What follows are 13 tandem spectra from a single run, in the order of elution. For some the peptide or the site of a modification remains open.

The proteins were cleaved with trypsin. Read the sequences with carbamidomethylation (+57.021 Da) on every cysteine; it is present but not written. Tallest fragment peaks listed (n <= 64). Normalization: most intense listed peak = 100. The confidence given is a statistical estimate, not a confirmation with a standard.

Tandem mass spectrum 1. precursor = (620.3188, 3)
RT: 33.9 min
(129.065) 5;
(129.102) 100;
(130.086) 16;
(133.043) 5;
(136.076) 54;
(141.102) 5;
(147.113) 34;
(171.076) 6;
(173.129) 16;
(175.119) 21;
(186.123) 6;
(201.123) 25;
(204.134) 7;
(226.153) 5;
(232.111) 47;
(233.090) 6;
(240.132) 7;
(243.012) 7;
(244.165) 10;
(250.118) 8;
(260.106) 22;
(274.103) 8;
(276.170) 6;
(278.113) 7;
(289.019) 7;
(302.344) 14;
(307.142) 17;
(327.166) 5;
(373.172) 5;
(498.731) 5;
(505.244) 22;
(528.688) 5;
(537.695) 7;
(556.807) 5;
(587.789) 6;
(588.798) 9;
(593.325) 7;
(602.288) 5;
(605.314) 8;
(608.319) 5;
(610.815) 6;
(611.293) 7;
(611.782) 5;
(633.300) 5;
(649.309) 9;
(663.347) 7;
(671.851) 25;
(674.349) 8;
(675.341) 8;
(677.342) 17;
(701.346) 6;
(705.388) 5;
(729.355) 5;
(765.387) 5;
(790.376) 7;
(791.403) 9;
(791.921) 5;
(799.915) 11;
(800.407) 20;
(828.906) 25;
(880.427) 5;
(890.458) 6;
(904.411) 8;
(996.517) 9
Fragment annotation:
147.113 y1
307.142 y2
505.244 y4
675.341 y6
790.376 y7
605.314 y11(2+)
799.915 y14(2+)
260.106 b2
649.309 b5
677.342 b12(2+)
129.102 y1-H2O
130.086 y1-NH3
791.403 y14-NH3(2+)
133.043 a1
232.111 a2
Interpretation: CVFKNPPPKDAVPTCK at M+1
Reliability: 90%
PTMs: only the fixed ones
Backbone bonds with an ion: 7 of 15
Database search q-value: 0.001
Measured neutral mass: 1857.935 Da (M+1 peak)

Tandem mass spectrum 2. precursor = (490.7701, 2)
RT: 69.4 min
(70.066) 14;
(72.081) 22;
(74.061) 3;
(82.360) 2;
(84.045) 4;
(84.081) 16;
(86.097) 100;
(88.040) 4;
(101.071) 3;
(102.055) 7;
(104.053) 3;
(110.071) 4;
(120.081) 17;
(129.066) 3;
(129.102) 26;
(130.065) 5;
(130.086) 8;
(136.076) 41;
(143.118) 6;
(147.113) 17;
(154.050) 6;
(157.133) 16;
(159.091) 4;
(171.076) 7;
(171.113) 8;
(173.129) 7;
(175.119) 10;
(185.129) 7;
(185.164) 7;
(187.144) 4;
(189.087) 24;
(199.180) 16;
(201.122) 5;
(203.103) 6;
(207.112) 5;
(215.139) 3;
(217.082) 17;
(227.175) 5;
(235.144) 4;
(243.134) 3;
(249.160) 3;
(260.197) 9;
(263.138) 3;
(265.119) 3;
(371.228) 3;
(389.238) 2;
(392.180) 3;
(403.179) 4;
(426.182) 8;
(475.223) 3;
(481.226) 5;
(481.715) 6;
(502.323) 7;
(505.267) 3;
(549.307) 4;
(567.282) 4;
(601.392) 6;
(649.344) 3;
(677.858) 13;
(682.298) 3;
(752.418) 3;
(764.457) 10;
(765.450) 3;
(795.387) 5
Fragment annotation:
147.113 y1
260.197 y2
389.238 y3
502.323 y4
601.392 y5
764.457 y6
217.082 b2
129.102 y1-H2O
130.086 y1-NH3
371.228 y3-H2O
189.087 a2
215.139 LE-CO internal
235.144 YV-CO internal
243.134 LE internal
263.138 YV internal
392.180 EYV internal
505.267 EYVL internal
72.081 immonium V
84.045 immonium E-H2O
84.081 immonium K-NH3
86.097 immonium L/I
102.055 immonium E
136.076 immonium Y
Interpretation: SEYVLELK
Reliability: 99%
PTMs: none
Backbone bonds with an ion: 6 of 7
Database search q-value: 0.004
Measured neutral mass: 979.526 Da

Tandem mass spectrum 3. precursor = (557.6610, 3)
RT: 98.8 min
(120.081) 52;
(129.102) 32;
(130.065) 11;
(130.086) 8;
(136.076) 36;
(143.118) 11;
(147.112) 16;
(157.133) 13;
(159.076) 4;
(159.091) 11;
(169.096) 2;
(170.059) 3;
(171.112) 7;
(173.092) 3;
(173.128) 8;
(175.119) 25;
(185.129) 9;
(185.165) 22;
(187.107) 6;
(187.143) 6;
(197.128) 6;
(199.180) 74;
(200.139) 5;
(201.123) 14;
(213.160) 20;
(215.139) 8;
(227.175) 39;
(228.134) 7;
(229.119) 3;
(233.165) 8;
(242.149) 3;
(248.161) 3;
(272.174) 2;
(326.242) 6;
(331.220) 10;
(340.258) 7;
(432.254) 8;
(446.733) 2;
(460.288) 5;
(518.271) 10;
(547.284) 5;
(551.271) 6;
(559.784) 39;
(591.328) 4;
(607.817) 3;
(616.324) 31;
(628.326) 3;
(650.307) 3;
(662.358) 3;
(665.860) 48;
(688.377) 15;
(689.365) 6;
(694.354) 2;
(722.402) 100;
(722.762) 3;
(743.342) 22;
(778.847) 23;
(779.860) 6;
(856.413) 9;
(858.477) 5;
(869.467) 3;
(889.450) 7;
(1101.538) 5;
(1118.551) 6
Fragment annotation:
175.119 y1
331.220 y2
446.733 y7(2+)
1118.551 y9
559.784 y9(2+)
616.324 y10(2+)
665.860 y11(2+)
722.402 y12(2+)
227.175 b2
340.258 b3
1101.538 y9-NH3
551.271 y9-NH3(2+)
607.817 y10-NH3(2+)
199.180 a2
173.128 SI-CO internal
185.165 IV-CO internal
201.123 SI internal
213.160 IV internal
326.242 IIV internal
Interpretation: IIIVLPETMSIERR at M+1
Reliability: 99%
PTMs: none
Backbone bonds with an ion: 7 of 13
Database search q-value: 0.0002
Measured neutral mass: 1669.961 Da (M+1 peak)

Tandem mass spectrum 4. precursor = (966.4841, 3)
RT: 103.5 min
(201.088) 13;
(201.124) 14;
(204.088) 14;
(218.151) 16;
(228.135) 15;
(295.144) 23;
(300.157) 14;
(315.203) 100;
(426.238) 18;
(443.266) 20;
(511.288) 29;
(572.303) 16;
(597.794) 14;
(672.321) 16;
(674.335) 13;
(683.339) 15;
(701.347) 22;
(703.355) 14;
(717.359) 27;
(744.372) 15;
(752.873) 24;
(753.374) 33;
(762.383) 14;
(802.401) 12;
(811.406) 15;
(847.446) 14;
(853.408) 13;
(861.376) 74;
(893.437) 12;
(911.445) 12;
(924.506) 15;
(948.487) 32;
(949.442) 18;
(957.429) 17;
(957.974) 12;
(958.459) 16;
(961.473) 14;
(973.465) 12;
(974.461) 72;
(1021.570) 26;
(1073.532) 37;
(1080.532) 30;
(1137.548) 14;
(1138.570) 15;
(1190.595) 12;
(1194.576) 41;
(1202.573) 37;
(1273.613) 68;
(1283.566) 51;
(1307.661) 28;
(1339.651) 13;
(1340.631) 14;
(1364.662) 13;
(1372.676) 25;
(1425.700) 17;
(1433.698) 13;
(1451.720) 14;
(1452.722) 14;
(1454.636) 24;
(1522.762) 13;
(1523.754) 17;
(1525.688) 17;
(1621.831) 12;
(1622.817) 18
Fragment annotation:
218.151 y2
315.203 y3
443.266 y4
572.303 y5
701.347 y6
861.376 y7
974.461 y8
1073.532 y9
1202.573 y10
1273.613 y11
1372.676 y12
853.408 b8
1080.532 b10
1137.548 b11
1194.576 b12
597.794 b12(2+)
1307.661 b13
1451.720 b15
1522.762 b16
1621.831 b17
811.406 b17(2+)
911.445 b19(2+)
201.124 y2-NH3
426.238 y4-NH3
683.339 y6-H2O
957.429 y8-NH3
1425.700 y13-H2O
948.487 b9-H2O
674.335 b14-NH3(2+)
1433.698 b15-H2O
717.359 b15-H2O(2+)
752.873 b16-H2O(2+)
753.374 b16-NH3(2+)
802.401 b17-H2O(2+)
201.088 AE internal
228.135 IN internal
300.157 VAE internal
1452.722 b15 isotope
1523.754 b16 isotope
Interpretation: AVTVEEHSINGGLGSAVAEVLCEEQPAK at M+3
Reliability: 99%
PTMs: only the fixed ones
Backbone bonds with an ion: 17 of 27
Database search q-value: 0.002
Measured neutral mass: 2896.430 Da (M+3 peak)

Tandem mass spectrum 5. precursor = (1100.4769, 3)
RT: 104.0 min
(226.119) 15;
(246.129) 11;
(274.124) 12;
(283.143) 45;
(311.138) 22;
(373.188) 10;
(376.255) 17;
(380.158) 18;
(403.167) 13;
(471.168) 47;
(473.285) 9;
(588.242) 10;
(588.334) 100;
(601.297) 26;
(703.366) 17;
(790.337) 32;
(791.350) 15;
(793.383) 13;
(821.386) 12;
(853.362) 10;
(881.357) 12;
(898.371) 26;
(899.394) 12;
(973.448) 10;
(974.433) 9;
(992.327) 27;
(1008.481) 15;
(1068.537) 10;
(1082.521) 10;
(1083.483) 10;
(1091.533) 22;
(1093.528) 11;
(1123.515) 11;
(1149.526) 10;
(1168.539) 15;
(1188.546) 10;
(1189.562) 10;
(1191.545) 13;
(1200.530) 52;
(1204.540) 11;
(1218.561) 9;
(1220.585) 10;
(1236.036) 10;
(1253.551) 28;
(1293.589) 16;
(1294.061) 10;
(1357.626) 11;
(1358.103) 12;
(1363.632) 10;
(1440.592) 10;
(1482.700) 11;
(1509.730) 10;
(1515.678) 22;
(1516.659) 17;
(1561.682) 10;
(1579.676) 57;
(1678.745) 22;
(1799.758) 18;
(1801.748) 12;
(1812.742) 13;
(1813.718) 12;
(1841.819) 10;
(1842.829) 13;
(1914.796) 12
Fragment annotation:
376.255 y3
588.334 y5
703.366 y6
1253.551 y11
1579.676 y14
790.337 y14(2+)
1799.758 y16
1914.796 y17
1200.530 y21(2+)
1236.036 y22(2+)
311.138 b2
471.168 b3
898.371 b7
1515.678 y14-CH4SO
1561.682 y14-H2O
1678.745 y15-CH4SO
881.357 b7-NH3
283.143 a2
226.119 PQ internal
246.129 CL-CO internal
274.124 CL internal
373.188 PQF internal
403.167 CLE internal
601.297 PQFLD internal
Interpretation: YFCLENAPQFLDGYPNDGSCM[+15.9949]VDPDTKK at M+2
Reliability: 85%
PTMs: oxidation on M21
Backbone bonds with an ion: 11 of 27
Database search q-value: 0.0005
Measured neutral mass: 3298.409 Da (M+2 peak)

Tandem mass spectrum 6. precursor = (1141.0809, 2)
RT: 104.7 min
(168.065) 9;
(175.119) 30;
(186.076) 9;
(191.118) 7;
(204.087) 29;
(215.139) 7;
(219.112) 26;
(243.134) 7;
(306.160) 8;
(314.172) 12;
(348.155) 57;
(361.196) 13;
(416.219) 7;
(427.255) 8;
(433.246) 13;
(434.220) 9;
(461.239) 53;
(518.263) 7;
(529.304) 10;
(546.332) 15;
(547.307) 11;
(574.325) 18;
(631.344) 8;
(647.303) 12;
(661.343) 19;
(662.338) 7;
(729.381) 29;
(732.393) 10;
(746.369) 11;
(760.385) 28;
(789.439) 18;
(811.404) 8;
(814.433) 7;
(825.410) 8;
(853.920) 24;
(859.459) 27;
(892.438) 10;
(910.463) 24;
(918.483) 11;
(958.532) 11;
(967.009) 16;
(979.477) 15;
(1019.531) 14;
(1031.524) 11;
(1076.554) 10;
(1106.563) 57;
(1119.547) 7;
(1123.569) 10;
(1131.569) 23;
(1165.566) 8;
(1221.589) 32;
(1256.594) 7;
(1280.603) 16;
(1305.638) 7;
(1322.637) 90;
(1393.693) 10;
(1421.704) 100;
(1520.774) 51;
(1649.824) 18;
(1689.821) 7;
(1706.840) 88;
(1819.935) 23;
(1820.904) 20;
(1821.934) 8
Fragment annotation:
175.119 y1
306.160 y2
434.220 y3
547.307 y4
661.343 y5
789.439 y6
918.483 y7
1019.531 y8
1106.563 y9
1221.589 y10
1322.637 y11
1421.704 y12
1520.774 y13
1649.824 y14
825.410 y14(2+)
1706.840 y15
853.920 y15(2+)
1819.935 y16
910.463 y16(2+)
967.009 y17(2+)
1031.524 y18(2+)
219.112 b2
348.155 b3
461.239 b4
574.325 b5
631.344 b6
760.385 b7
859.459 b8
958.532 b9
1689.821 y15-NH3
191.118 a2
433.246 a4
546.332 a5
732.393 a7
1131.569 precursor-H2O(2+)
215.139 EL-CO internal
243.134 EL internal
314.172 AEL internal
427.255 AELL internal
Interpretation: FAELLGEVVTDSTEKNLQMR at M+1
Reliability: 99%
PTMs: none
Backbone bonds with an ion: 18 of 19
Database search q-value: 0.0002
Measured neutral mass: 2280.147 Da (M+1 peak)

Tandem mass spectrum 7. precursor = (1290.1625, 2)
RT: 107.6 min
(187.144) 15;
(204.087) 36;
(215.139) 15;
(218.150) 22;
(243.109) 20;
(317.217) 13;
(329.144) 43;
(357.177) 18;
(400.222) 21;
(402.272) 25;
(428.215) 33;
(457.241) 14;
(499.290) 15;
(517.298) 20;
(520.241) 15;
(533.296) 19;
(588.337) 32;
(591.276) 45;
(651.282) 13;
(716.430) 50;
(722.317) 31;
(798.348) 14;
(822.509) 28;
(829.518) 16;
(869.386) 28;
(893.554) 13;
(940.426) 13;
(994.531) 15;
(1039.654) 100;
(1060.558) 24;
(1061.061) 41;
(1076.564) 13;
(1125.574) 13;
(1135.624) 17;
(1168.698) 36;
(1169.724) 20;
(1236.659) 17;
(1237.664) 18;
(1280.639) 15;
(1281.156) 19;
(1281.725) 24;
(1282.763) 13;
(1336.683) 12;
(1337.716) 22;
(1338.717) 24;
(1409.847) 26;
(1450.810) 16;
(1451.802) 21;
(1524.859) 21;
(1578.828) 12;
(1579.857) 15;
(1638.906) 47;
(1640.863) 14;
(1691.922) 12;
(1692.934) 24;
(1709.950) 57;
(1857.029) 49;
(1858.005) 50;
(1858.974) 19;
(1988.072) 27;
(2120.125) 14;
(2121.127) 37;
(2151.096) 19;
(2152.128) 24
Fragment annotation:
218.150 y2
402.272 y4
517.298 y5
588.337 y6
716.430 y7
829.518 y8
1039.654 y10
1168.698 y11
1409.847 y13
1524.859 y14
1638.906 y15
1709.950 y16
1857.029 y17
1988.072 y18
994.531 y18(2+)
2151.096 y19
329.144 b4
428.215 b5
591.276 b6
722.317 b7
869.386 b8
940.426 b9
1691.922 y16-H2O
1692.934 y16-NH3
400.222 a5
1281.156 precursor-NH3(2+)
357.177 DQL internal
Interpretation: AAADVYMFANDQLEPLIKAN[+0.9840]AIAK at M+1
Reliability: 70%
Measured neutral mass: 2578.310 Da (M+1 peak)

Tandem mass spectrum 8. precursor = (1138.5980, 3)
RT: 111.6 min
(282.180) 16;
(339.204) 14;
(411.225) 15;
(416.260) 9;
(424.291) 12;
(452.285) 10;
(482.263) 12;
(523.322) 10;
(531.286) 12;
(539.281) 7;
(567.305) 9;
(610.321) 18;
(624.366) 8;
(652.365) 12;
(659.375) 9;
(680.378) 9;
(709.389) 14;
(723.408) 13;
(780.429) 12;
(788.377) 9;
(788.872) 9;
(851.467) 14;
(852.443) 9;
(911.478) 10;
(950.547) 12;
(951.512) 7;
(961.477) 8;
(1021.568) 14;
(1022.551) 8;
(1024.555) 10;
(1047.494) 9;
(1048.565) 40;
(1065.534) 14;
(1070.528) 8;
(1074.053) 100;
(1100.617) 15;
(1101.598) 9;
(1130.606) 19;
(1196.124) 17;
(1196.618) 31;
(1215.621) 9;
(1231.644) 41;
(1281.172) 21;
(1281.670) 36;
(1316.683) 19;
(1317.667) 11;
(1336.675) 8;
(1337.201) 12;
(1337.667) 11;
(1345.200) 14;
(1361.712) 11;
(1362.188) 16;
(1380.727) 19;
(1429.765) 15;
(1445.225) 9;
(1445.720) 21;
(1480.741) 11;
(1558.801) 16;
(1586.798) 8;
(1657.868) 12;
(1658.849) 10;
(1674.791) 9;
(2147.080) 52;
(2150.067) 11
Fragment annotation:
416.260 y3
531.286 y4
659.375 y5
1100.617 y9
1215.621 y10
1316.683 y11
1429.765 y12
1558.801 y13
1657.868 y14
2147.080 y18
1074.053 y18(2+)
1130.606 y19(2+)
1196.124 y20(2+)
1231.644 y21(2+)
1281.172 y22(2+)
1345.200 y23(2+)
1380.727 y24(2+)
1445.225 y25(2+)
1480.741 y26(2+)
339.204 b4
452.285 b5
523.322 b6
652.365 b7
723.408 b8
851.467 b9
950.547 b10
1021.568 b11
1065.534 y18-NH3(2+)
1336.675 y23-NH3(2+)
424.291 a5
282.180 PIA internal
411.225 PIAE internal
482.263 PIAEA internal
610.321 PIAEAQ internal
1196.618 y20(2+) isotope
1281.670 y22(2+) isotope
1445.720 y25(2+) isotope
Interpretation: AGLPIAEAQVAMIPQTYVELTDEQALKDLQR at M+2
Reliability: 98%
PTMs: none
Backbone bonds with an ion: 19 of 30
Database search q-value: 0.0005
Measured neutral mass: 3412.772 Da (M+2 peak)

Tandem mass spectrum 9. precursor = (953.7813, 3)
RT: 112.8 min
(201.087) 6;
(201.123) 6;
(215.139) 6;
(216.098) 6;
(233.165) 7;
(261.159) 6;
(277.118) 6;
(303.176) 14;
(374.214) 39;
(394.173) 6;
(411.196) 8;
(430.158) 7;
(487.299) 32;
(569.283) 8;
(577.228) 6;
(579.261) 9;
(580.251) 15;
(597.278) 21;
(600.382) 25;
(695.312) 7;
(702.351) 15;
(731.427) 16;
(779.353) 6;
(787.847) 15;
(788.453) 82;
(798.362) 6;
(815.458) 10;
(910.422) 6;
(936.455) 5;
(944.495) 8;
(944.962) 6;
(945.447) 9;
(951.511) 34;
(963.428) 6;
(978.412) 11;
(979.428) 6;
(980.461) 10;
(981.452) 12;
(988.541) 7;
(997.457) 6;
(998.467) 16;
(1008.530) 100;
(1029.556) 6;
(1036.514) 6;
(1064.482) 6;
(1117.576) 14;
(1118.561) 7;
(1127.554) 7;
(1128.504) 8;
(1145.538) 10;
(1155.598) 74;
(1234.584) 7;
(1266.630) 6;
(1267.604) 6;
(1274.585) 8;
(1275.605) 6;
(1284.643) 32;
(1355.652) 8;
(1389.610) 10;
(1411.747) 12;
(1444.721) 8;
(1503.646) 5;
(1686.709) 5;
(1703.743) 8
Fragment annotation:
303.176 y2
374.214 y3
487.299 y4
600.382 y5
731.427 y6
788.453 y7
951.511 y8
1008.530 y9
1155.598 y10
1284.643 y11
411.196 b5
597.278 b6
798.362 b8
998.467 b10
1145.538 b11
1274.585 b12
1389.610 b13
1503.646 b14
1703.743 b16
1266.630 y11-H2O
1267.604 y11-NH3
394.173 b5-NH3
579.261 b6-H2O
580.251 b6-NH3
980.461 b10-H2O
981.452 b10-NH3
1128.504 b11-NH3
1686.709 b16-NH3
569.283 a6
201.087 AE internal
201.123 SL internal
233.165 LF-CO internal
261.159 LF internal
277.118 FE internal
430.158 EDNA internal
Interpretation: GQGPAWSNSLFEDNAEFGYGMLLAQR at M+1
Reliability: 99%
PTMs: none
Backbone bonds with an ion: 18 of 25
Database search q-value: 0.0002
Measured neutral mass: 2858.322 Da (M+1 peak)

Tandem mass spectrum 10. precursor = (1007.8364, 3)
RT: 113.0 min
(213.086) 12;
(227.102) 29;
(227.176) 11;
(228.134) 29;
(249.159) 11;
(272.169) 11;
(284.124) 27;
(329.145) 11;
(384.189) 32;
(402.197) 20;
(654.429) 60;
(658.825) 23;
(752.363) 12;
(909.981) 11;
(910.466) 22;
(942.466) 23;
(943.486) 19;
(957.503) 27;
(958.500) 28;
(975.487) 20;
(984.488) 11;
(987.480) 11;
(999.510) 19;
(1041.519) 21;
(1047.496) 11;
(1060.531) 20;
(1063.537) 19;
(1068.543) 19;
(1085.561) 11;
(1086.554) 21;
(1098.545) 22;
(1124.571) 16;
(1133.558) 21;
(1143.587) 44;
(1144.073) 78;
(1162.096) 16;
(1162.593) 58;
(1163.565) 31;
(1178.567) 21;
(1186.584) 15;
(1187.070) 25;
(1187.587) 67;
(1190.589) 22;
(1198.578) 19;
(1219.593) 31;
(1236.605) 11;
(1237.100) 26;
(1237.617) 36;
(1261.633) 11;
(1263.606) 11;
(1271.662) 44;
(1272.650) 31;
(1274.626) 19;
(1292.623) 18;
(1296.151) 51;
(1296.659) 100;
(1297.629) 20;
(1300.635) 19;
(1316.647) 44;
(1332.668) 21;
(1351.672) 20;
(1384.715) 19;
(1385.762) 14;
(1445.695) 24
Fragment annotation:
752.363 y16(2+)
1445.695 y30(2+)
984.488 y11-H2O
1351.672 y28-H2O(2+)
Interpretation: QIGGGLCTAMVRGDVAACKAATDAGAAAAQR at M+3
Reliability: 55%
Alternatives: LIGHSSAECILSGNTAHWSTKPPICQR at M+1 (prob. 10%)
Measured neutral mass: 3020.487 Da (M+3 peak)

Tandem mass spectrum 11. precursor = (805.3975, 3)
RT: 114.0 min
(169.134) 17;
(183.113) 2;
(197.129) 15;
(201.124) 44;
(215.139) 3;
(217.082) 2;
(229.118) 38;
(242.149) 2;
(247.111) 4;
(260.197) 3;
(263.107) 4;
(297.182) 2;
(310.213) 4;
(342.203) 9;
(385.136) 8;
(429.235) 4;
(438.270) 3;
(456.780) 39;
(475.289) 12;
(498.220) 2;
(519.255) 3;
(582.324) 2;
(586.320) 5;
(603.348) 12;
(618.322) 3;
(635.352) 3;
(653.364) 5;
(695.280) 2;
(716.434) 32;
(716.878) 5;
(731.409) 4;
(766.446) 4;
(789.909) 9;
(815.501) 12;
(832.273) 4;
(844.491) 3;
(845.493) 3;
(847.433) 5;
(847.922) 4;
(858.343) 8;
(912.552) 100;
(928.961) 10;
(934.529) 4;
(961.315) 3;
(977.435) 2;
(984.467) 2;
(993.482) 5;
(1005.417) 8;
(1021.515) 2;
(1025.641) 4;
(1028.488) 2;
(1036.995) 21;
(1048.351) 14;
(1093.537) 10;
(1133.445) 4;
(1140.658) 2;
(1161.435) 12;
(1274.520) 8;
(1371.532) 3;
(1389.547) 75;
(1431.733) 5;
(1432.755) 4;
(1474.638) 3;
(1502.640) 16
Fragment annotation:
260.197 y2
475.289 y5
603.348 y6
716.434 y7
815.501 y8
912.552 y9
456.780 y9(2+)
1025.641 y10
1140.658 y11
789.909 y15(2+)
847.433 y16(2+)
928.961 y17(2+)
993.482 y18(2+)
1036.995 y19(2+)
1093.537 y20(2+)
229.118 b2
342.203 b3
429.235 b4
1274.520 b11
1389.547 b12
1502.640 b13
586.320 y6-NH3
984.467 y18-H2O(2+)
1028.488 y19-NH3(2+)
1371.532 b12-H2O
201.124 a2
1474.638 a13
169.134 PV-CO internal
197.129 PV internal
217.082 SE internal
242.149 IQ internal
310.213 IPV internal
438.270 PVIQ internal
582.324 PVIQGS internal
Interpretation: DLLSEYDFPGDDIPVIQGSALK and a sodium ion in place of a proton (+21.982 Da), position not fixed by the fragments
Reliability: 90%
Measured neutral mass: 2413.171 Da

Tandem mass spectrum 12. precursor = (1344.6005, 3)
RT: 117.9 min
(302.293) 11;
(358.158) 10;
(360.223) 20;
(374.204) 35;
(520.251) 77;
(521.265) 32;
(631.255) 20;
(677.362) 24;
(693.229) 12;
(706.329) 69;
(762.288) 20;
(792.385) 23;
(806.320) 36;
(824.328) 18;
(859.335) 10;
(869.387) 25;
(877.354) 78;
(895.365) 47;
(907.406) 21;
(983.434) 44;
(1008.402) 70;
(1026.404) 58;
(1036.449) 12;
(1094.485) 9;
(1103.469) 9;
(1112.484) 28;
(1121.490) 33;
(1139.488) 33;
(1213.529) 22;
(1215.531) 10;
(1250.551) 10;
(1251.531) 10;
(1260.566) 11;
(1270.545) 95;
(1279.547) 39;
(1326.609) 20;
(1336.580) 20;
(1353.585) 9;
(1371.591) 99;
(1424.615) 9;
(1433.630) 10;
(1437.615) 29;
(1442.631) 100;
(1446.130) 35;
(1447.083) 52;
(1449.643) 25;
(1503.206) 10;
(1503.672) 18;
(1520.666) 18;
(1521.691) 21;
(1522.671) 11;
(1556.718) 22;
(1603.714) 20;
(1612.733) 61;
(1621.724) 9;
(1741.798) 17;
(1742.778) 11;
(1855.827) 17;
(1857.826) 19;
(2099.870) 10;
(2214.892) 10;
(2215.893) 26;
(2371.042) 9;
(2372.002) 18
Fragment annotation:
360.223 y3
520.251 y4
706.329 y5
869.387 y6
983.434 y7
1112.484 y8
1213.529 y9
1270.545 y10
1371.591 y11
1442.631 y12
1612.733 y14
1741.798 y15
1855.827 y16
2099.870 y18
2214.892 y19
1446.130 y25(2+)
1603.714 y28(2+)
824.328 b7
895.365 b8
1026.404 b9
1139.488 b10
1353.585 y11-H2O
1424.615 y12-H2O
1250.551 y22-H2O(2+)
1437.615 y25-NH3(2+)
693.229 b6-H2O
806.320 b7-H2O
877.354 b8-H2O
1008.402 b9-H2O
1121.490 b10-H2O
358.158 DEL internal
374.204 PIY internal
677.362 PIYFGV internal
2215.893 y19 isotope
Interpretation: TYSDDELAMIPIYFGVDDENEGLATGTENYWCVNK at M+2
Reliability: 99%
PTMs: only the fixed ones
Backbone bonds with an ion: 19 of 34
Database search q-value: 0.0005
Measured neutral mass: 4030.780 Da (M+2 peak)

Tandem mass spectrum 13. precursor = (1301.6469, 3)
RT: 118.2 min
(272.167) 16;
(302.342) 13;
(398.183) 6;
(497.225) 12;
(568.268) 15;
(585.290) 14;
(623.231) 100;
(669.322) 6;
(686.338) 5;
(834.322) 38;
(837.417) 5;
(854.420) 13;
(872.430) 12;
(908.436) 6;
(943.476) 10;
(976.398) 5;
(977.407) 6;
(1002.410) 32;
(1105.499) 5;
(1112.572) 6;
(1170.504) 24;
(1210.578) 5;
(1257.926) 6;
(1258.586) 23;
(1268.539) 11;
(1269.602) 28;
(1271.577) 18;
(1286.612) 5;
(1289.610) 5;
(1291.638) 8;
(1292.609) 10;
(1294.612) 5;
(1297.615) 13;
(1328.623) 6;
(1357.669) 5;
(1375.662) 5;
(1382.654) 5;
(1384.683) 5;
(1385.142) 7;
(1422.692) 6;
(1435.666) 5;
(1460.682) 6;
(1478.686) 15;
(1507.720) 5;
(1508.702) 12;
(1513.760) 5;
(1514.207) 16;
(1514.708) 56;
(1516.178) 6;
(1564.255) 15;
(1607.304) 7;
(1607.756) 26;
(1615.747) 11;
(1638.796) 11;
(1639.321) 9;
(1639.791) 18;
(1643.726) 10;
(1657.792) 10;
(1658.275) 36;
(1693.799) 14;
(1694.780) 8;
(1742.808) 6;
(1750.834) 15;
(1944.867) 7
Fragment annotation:
623.231 y6
834.322 y8
1002.410 y10
1170.504 y12
1271.577 y13
1643.726 y16
1944.867 y19
585.290 b6
686.338 b7
872.430 b9
943.476 b10
1742.808 y35-H2O(2+)
497.225 b5-NH3
568.268 b6-NH3
669.322 b7-NH3
854.420 b9-H2O
1357.669 b27-H2O(2+)
Interpretation: SALQNATSVASTLLTTEAVVSTIKEDTPAPAPNPGMGMM at M+1
Reliability: 90%
PTMs: none
Backbone bonds with an ion: 11 of 38
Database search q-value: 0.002
Measured neutral mass: 3901.919 Da (M+1 peak)